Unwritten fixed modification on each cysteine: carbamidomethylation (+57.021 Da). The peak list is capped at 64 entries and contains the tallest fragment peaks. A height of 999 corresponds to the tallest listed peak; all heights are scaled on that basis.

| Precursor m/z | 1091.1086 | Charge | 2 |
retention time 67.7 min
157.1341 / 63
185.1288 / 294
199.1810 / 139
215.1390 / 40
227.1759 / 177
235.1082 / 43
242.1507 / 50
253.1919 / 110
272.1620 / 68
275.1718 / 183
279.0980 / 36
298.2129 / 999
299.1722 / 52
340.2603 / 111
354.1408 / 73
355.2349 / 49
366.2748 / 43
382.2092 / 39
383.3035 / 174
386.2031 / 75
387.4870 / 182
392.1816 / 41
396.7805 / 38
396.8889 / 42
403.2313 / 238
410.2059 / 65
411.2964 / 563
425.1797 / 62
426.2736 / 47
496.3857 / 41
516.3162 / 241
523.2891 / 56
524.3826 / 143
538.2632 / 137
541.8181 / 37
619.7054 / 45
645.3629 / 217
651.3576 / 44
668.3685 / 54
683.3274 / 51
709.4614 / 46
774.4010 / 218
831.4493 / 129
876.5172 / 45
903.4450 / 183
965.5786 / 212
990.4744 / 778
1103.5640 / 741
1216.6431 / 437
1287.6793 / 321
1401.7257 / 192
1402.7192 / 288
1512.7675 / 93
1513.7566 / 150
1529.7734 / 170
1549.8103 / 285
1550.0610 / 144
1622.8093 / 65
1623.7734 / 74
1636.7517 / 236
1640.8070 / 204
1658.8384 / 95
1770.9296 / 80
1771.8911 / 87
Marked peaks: {"a2": 157.1341, "b2": 185.1288, "internal LI-28": 199.1810, "internal LI": 227.1759, "internal LQ": 242.1507, "y3": 275.1718, "b3": 298.2129, "internal NAI": 299.1722, "internal LIL": 340.2603, "internal LLQ": 355.2349, "a4": 383.3035, "y4-17": 386.2031, "y4": 403.2313, "b4": 411.2964, "a5": 496.3857, "y5": 516.3162, "b5": 524.3826, "y6": 645.3629, "y7": 774.4010, "y8": 903.4450, "b9": 965.5786, "y9": 990.4744, "y10": 1103.5640, "y11": 1216.6431, "y12": 1287.6793, "y13": 1401.7257, "y13 isotope": 1402.7192, "y14-17": 1512.7675, "y14": 1529.7734, "y15-17": 1640.8070, "y16": 1770.9296}
Plausible peptides:
#1 ALILLQQNAILSEEELQGAK [confident]
Molecular formula: C96H165N25O32
Mass error: -1.2 ppm
Explained intensity: 74%
Backbone bonds with an ion: 16 of 19
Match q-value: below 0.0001
Observed mass: 2180.203 Da

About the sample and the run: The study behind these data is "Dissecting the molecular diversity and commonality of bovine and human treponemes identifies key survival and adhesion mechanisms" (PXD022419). Sample conditions: organism: Treponema phagedenis; material: cell pellet. Peptides were generated by digestion with trypsin. The instrument used was Q Exactive.